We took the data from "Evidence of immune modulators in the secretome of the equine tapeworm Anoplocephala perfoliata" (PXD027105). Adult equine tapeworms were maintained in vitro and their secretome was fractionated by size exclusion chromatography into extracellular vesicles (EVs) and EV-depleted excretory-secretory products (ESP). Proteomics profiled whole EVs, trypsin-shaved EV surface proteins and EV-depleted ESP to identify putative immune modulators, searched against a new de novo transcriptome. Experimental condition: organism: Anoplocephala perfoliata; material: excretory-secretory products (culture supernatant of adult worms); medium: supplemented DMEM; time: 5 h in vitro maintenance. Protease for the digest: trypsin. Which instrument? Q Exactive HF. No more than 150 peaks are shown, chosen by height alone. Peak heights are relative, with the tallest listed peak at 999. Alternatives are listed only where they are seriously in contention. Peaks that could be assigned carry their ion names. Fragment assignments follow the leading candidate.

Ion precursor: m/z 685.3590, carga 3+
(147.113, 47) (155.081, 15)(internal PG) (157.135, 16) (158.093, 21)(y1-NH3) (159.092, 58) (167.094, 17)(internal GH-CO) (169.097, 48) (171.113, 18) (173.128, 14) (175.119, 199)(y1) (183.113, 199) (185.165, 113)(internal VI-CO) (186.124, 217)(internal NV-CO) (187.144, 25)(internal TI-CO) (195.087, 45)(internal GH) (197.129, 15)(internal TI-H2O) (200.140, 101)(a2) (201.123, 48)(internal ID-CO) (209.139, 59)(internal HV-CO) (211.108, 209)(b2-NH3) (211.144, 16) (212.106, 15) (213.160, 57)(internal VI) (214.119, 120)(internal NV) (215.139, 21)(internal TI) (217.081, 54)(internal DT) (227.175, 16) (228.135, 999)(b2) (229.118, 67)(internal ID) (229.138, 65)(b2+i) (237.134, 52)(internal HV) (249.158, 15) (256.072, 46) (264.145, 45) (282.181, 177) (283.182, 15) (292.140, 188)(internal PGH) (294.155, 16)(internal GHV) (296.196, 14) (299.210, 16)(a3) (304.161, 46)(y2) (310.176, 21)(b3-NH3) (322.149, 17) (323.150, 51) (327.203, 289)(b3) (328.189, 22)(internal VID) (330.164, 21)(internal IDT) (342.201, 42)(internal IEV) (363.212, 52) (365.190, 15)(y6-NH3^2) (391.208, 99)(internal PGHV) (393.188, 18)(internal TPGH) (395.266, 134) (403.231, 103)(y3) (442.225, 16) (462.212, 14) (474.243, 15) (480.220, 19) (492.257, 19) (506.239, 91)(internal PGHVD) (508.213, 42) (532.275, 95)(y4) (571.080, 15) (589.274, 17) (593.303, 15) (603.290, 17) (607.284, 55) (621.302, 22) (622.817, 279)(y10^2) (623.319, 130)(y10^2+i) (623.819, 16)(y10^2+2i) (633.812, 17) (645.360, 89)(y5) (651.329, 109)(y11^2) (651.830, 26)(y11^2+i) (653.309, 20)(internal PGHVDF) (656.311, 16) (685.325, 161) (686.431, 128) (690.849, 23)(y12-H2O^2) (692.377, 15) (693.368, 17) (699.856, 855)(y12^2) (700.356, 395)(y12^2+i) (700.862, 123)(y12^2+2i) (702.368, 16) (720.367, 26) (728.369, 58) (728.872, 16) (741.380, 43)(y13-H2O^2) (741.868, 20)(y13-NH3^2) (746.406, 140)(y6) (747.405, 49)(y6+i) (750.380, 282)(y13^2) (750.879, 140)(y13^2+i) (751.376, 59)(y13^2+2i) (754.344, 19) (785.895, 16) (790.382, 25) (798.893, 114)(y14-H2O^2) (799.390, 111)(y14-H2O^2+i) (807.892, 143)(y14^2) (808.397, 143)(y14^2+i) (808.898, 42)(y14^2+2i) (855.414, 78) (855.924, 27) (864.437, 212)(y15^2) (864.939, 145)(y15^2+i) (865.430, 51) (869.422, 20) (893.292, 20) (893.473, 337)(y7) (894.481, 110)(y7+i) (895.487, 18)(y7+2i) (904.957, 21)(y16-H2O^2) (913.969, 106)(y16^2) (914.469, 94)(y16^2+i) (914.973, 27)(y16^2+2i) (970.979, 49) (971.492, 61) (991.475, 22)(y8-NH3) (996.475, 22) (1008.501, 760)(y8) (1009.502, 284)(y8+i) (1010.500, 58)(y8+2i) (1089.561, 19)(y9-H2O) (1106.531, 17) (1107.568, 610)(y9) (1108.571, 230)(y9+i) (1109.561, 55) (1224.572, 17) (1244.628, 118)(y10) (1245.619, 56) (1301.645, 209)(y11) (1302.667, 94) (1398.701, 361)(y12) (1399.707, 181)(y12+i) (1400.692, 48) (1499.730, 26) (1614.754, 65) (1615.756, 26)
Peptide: INVIDTPGHVDFTIEVER
Probability correct: 0.99
Chemical formula: C91H144N24O30 | Explained intensity: 81% | Observed mass: 2053.055 Da | Order not shown by the fragments: I1-N2